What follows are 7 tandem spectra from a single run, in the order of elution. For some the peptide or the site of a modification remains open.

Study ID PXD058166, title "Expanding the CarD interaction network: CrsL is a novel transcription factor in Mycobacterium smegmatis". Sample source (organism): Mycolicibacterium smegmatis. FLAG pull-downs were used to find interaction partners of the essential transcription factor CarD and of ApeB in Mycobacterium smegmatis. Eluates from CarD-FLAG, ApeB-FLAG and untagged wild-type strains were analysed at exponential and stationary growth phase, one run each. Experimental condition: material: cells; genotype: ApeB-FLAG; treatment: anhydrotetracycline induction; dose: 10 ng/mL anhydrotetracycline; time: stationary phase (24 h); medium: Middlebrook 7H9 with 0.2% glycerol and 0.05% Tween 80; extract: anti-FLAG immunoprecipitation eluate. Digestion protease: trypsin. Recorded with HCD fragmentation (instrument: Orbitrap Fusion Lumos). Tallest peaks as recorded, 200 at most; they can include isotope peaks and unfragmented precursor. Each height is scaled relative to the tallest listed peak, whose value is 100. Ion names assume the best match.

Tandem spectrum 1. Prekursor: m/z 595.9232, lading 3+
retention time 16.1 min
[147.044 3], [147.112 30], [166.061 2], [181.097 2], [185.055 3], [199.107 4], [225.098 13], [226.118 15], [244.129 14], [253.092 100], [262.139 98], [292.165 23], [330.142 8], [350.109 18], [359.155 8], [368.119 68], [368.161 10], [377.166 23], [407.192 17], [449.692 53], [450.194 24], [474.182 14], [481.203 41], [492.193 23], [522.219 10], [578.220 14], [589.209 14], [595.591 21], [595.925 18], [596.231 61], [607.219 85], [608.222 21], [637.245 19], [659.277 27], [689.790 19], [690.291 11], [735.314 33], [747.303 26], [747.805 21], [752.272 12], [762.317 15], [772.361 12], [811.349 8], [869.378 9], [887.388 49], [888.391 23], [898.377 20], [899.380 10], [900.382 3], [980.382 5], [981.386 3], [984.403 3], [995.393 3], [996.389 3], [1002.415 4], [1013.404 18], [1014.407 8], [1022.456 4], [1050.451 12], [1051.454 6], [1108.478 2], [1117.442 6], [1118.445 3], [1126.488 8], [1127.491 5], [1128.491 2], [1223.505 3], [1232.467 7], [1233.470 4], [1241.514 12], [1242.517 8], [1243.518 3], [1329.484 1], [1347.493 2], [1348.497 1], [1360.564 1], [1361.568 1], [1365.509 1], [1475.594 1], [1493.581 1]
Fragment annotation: none made
Top candidate: no confident match

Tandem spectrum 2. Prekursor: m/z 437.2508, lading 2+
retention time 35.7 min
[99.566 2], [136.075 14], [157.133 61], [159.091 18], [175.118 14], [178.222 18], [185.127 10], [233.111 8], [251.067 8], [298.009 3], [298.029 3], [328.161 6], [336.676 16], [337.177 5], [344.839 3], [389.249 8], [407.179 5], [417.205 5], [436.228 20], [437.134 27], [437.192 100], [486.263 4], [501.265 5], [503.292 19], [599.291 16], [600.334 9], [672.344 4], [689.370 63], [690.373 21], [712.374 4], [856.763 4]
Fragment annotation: 157.133: a_2 | 159.091: imm W | 175.118: y_1 | 185.127: b_2 | 336.676: y_5-NH3++ | 337.177: y_5-NH3++ 13C | 389.249: y_3 | 486.263: y_4-NH3 | 503.292: y_4 | 672.344: y_5-NH3 | 689.370: y_5 | 690.373: y_5 13C
Top candidate: AIWNTIR
Assignment confidence: likely, 75%
Other possibilities: other (long shot, 25%)

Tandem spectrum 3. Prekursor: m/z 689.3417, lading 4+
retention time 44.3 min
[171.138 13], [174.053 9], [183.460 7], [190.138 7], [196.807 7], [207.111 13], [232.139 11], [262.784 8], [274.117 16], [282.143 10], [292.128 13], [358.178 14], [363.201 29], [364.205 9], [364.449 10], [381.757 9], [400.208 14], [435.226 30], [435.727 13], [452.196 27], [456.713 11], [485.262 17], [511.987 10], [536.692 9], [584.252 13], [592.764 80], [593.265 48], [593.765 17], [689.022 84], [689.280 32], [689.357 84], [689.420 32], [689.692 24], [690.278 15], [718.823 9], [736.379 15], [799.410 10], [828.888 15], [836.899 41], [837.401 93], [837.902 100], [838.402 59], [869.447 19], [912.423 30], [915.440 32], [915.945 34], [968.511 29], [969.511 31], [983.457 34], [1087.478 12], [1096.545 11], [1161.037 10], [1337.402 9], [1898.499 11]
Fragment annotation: 282.143: internal-PPS | 452.196: y_8++ | 584.252: y_11-NH3++ | 592.764: y_11++ | 593.265: y_11++ 13C | 593.765: y_11++ 13C2 | 736.379: b_14++ | 1087.478: y_10
Top candidate: LKPVGFFDGNPALDVPPSPPAAC[Carbamidomethyl]HNH
Assignment confidence: toss-up, 60%
Other possibilities: other (toss-up, 40%)
Probably mixed in: RDGDQILAVIAGSAVNHDGR [z=3] - 232.139: y_2 | 869.447: b_8 | 912.423: y_9 | 968.511: b_9 | 983.457: y_10 | 1096.545: y_11

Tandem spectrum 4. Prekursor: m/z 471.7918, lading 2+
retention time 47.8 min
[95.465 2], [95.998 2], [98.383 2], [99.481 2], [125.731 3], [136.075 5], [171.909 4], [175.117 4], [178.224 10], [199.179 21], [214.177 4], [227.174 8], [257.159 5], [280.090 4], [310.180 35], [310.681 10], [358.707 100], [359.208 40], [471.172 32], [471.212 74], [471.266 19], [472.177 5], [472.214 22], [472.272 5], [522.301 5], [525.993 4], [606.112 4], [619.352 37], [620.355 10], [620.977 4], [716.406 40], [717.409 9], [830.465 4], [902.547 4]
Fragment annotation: 175.117: y_1 | 199.179: a_2 | 227.174: b_2 | 310.180: y_5++ | 310.681: y_5++ 13C | 358.707: y_6++ | 359.208: y_6++ 13C | 522.301: y_4 | 619.352: y_5 | 620.355: y_5 13C | 716.406: y_6 | 717.409: y_6 13C
Top candidate: ILPPFLSR
Assignment confidence: likely, 80%
Other possibilities: other (long shot, 20%)

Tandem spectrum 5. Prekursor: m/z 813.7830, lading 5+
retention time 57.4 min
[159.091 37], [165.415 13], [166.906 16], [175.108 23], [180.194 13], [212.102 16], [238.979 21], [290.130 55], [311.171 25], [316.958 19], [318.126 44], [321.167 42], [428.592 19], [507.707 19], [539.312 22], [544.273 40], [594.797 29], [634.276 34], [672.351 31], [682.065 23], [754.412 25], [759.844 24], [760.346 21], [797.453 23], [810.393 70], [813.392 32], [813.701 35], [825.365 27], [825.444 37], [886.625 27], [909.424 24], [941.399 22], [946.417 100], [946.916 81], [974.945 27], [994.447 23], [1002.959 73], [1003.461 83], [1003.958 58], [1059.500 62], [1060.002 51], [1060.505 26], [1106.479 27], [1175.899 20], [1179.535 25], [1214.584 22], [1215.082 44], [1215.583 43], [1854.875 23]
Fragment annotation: 159.091: imm W | 212.102: internal-PN | 290.130: a_2 | 311.171: internal-PNV | 318.126: b_2 | 759.844: y_13++ | 760.346: y_13++ 13C | 825.365: y_14++ | 946.417: y_16++ | 946.916: y_16++ 13C | 994.447: y_17-NH3++ | 1002.959: y_17++ | 1003.461: y_17++ 13C | 1003.958: y_17++ 13C2 | 1059.500: y_18++ | 1060.002: y_18++ 13C | 1060.505: y_18++ 13C2 | 1214.584: y_21++ | 1215.082: y_21++ 13C | 1215.583: y_21++ 13C2
Top candidate: MWTLDDVRGNTFNSPNVLLNQMTDDERDAHVAAYR
Assignment confidence: toss-up, 60%
Other possibilities: other (toss-up, 40%)

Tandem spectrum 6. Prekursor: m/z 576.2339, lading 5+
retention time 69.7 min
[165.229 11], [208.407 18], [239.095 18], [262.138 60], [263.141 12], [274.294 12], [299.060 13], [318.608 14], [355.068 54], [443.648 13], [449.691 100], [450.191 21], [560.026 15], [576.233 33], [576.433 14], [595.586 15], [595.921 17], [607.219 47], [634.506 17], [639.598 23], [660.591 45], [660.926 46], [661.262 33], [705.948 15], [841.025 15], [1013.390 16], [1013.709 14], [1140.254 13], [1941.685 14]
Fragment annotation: none made
Top candidate: no reliable match

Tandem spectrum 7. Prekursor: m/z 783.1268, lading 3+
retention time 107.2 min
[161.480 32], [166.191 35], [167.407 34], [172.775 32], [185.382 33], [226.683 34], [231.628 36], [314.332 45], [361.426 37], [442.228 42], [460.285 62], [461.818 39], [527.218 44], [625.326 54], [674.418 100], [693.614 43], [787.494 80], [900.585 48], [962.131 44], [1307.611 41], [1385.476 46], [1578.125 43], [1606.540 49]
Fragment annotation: 442.228: b_5 | 460.285: y_4 | 674.418: y_6 | 787.494: y_7 | 900.585: y_8
Top candidate: GVDGLGAPQLAGAAAVVLLLTLATR
Assignment confidence: toss-up, 60%
Other possibilities: other (toss-up, 40%)